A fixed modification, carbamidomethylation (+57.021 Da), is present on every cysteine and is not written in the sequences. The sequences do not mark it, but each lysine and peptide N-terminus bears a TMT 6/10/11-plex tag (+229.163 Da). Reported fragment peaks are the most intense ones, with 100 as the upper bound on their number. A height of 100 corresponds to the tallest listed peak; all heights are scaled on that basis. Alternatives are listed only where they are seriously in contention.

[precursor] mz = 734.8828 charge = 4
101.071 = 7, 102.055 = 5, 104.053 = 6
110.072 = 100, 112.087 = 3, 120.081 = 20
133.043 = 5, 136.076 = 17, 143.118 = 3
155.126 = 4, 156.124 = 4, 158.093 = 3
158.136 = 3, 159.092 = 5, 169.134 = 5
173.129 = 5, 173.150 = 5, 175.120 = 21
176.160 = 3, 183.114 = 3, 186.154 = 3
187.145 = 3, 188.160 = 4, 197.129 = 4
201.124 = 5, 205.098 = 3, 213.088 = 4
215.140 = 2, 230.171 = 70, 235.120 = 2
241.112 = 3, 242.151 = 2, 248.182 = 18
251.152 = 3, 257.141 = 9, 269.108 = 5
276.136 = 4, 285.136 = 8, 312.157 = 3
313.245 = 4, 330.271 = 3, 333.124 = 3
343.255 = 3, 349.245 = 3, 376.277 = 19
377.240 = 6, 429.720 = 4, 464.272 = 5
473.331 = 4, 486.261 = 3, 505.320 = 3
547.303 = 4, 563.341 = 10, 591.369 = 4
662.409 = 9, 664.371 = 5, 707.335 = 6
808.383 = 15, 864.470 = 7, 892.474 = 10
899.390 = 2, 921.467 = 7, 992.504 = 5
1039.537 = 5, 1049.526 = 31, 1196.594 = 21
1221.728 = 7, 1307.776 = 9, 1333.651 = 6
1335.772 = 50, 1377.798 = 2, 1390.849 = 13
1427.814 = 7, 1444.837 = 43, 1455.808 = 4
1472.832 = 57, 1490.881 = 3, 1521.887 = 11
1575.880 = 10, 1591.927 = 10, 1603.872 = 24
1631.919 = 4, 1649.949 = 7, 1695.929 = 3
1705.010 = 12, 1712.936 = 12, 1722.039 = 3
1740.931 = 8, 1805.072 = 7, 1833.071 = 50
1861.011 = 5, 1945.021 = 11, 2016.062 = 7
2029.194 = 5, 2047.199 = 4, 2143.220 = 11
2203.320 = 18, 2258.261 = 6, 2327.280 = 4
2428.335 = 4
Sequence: FSVVSDKNHMHFGAITCAMGIR (99%)
Modifications: only the fixed ones
Molecular formula: C123[13C]8H208N34[15N]2O34S3
Precursor error: -0.1 ppm
Explained intensity: 64%
Backbone bonds with an ion: 17 of 21
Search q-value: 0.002
Protein match: FACT complex subunit SPT16 (SUPT16H, Q9Y5B9)
Location: 257-278
Residues the ladder does not order: S5-D6, A18-I21
Ions assigned: immonium H at 110.072 | whole tag at 230.171 | b9 at 1472.832 | b8 at 1335.772 | a9 at 1444.837 | y10 at 1049.526 | b10 at 1603.872 | y11 at 1196.594 | y1 at 175.120 | immonium F at 120.081 | y7 at 808.383 | a11 at 1712.936 | b13 at 1945.021 | b3 at 563.341 | a10 at 1575.880 | b4 at 662.409 | a8 at 1307.776 | int. HF-CO at 257.141 | b11 at 1740.931 | int. HF at 285.136 | b7 at 1221.728 | b14 at 2016.062 | y8 at 921.467 | b6 at 864.470 | y12 at 1333.651 | b1 at 377.240 | y6 at 707.335 | immonium M at 104.053 | int. HM at 269.108 | y9 at 992.504 | b2 at 464.272 | immonium C(cam) at 133.043 | y5 at 547.303 | int. IT-H2O at 197.129 | b9-NH3 at 1455.808 | int. FGA at 276.136 | y1-NH3 at 158.093 | a1 at 349.245 | int. FG at 205.098 | int. TCA at 333.124 | immonium R-NH3 at 112.087 | int. HM-CO at 241.112 | int. IT-CO at 187.145 | int. GAI at 242.151 | int. IT at 215.140

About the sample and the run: The sample was sourced from Homo sapiens. Experimental condition: strain: iPSC line with NKX2-1 GFP and SFTPC tdTomato reporters; material: iPSC-derived alveolar epithelial type 2 cells; genotype: doxycycline-inducible KRAS G12D in AAVS1; extract: whole proteome; tmt mix: doxycycline vs vehicle. The peptides result from digestion with trypsin. Data acquired on Q Exactive HF-X. These are deconvoluted peaks, so an ion of higher charge, the precursor included, can appear at its 1+ m/z.